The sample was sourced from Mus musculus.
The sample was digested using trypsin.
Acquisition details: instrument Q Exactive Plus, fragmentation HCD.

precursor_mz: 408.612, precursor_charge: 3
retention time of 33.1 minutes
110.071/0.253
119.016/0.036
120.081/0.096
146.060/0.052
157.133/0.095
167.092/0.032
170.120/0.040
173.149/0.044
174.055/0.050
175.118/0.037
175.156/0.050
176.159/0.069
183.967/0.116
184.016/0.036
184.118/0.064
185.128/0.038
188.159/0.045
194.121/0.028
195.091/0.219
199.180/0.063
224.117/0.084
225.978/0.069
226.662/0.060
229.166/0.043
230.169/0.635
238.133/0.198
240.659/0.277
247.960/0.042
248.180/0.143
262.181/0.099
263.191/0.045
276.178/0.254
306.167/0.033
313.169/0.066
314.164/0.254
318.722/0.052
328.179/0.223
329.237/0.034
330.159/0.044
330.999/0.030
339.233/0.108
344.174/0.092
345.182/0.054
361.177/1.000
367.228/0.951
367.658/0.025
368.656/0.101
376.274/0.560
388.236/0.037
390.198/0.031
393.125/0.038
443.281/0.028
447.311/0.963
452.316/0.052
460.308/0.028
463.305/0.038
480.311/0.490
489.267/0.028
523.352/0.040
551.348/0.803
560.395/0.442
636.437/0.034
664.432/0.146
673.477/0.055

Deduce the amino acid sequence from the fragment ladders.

The precursor appears at m/z 408.612 with charge 3+; its neutral mass is 1222.814 Da.

The y-ion series, read from the C-terminus, with a start of 19.018 (water plus a proton):
y1 376.274: +357.256 = K(+229.16)
y2 447.311: +71.037 = A
y3 560.395: +113.084 = L/I
y4 673.477: +113.082 = L/I
Intact peptide (MH+) less the final y ion: 550.34 = a gap, not read here

The b ions, taken from the N-terminus, build up from a proton (1.007):
b1 367.228: +366.221 = H with the terminal +229.16
b2 480.311: +113.083 = L/I
b3 551.348: +71.037 = A
b4 664.432: +113.084 = L/I
How far from the last b ion to MH+ minus water? 541.38 = a gap, not read here

The assignment is (+229.16)-HLAILAK(+229.16), and calculation gives its mass as 1222.817 Da. Telling L from I takes more than these masses.

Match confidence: 0.99
Interpreted peaks:
- 376.27: y1
- 447.31: y2
- 560.40: y3
- 673.48: y4
- 367.23: b1
- 184.12: b1^2
- 480.31: b2
- 240.66: b2^2
- 551.35: b3
- 276.18: b3^2
- 664.43: b4
- 339.23: a1
- 452.32: a2
- 523.35: a3
- 636.44: a4
- 157.13: internal LA-CO
- 185.13: internal LA
- 110.07: immonium H
- 230.17: whole tag